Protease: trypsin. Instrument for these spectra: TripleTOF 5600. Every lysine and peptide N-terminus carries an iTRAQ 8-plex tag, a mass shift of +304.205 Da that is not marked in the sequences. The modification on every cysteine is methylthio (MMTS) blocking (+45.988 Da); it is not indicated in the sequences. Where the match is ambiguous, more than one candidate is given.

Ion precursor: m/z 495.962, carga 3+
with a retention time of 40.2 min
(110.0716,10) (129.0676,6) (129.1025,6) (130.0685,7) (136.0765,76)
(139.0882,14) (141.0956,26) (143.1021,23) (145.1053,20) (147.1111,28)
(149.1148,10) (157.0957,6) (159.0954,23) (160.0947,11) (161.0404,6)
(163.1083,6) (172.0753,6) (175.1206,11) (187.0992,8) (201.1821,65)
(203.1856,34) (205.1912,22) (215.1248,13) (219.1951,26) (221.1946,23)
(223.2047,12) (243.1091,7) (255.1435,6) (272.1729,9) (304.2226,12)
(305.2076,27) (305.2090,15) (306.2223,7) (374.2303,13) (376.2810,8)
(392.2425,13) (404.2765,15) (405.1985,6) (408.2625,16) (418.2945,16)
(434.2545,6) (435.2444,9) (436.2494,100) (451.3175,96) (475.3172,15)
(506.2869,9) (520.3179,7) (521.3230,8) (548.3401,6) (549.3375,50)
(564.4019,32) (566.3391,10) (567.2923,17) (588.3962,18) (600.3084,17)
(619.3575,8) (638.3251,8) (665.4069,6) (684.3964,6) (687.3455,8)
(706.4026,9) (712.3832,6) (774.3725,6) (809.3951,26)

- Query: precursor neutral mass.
  Mass (neutral) 1484.864 Da, computed as (m/z − 1.00728) × 3.

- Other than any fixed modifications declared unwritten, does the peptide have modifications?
  Nope.

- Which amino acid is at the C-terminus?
  K, lysine.

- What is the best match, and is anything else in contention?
  MMANGILK (99%)

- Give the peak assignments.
  451.3175 (y1); 564.4019 (y2); 436.2494 (b1); 567.2923 (b2); 638.3251 (b3); 809.3951 (b5); 408.2625 (a1); 243.1091 (ANG internal)

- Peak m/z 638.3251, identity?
  The peak at m/z 638.3251 comes from b3, that is, the first 3 residues (MMA), charge 1+.

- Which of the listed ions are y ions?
  y1 and y2.

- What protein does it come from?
  Adenosylhomocysteinase (AHCY, P23526), residues 167 to 174.

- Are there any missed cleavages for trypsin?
  None.